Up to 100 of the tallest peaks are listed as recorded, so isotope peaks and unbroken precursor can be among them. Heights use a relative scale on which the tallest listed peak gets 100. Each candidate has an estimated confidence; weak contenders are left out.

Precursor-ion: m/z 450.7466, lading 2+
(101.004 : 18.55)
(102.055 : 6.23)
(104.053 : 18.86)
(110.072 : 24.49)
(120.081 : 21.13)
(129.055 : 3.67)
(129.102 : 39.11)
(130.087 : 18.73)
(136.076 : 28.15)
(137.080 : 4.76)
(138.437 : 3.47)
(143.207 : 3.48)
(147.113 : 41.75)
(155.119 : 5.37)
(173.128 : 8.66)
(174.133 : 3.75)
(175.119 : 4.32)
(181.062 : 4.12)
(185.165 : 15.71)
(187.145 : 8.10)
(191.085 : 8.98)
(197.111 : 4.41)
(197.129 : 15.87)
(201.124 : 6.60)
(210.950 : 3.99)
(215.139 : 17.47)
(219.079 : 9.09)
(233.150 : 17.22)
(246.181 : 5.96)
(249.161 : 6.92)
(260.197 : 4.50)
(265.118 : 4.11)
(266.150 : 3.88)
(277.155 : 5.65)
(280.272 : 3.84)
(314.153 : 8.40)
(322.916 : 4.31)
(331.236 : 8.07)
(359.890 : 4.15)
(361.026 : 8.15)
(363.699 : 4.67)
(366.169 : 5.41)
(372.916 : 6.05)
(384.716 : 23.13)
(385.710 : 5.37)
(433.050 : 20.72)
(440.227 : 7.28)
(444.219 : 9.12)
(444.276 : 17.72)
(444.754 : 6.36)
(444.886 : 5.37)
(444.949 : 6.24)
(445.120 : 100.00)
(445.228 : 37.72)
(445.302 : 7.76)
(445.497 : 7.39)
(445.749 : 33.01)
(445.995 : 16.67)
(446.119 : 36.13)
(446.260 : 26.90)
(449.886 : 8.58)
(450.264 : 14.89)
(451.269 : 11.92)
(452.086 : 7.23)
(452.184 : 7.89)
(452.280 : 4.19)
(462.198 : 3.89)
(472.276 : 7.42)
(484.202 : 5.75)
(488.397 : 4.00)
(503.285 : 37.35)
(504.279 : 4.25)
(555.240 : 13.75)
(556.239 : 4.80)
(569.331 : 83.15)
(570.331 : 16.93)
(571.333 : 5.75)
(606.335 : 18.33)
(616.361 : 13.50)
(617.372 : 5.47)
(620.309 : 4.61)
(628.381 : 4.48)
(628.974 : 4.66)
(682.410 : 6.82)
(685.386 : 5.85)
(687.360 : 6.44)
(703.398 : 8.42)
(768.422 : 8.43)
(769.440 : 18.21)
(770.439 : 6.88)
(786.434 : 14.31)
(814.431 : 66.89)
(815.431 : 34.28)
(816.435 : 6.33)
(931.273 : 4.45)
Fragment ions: 102.055 [Imm-E], 104.053 [Imm-M], 129.102 [y1-18], 130.087 [y1-17], 147.113 [y1], 191.085 [a2], 219.079 [b2], 246.181 [y2], 314.153 [b3-18], 472.276 [y4], 569.331 [y5], 570.331 [y5 13C], 571.333 [y5 13C2], 682.410 [y6], 769.440 [y7], 770.439 [y7 13C]
Peptide matches:
1. MSIPPEVK	99%
PTMs: none
Theoretical neutral mass: 899.4786 Da
Intensity explained: 23%
Cleavages seen: 6 of 7
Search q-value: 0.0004
Source protein: Alpha-1-antitrypsin (SERPINA1, P01009)
Organism: Homo sapiens
Observed mass: 899.479 Da
Specificity: one end was not made by the enzyme
Residues the ladder does not order: P5-E6

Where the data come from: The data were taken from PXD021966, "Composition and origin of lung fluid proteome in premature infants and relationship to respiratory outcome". Taxonomy: Homo sapiens. Global proteomics of tracheal aspirate and plasma from intubated extremely premature infants with lung injury, to find the composition and origin of lung fluid proteins and candidate biomarkers of later respiratory outcome. This deposit contains tracheal aspirate and plasma runs from different infants. Proteins were subjected to digestion with trypsin. Fragment spectra were generated by HCD and measured on Q Exactive.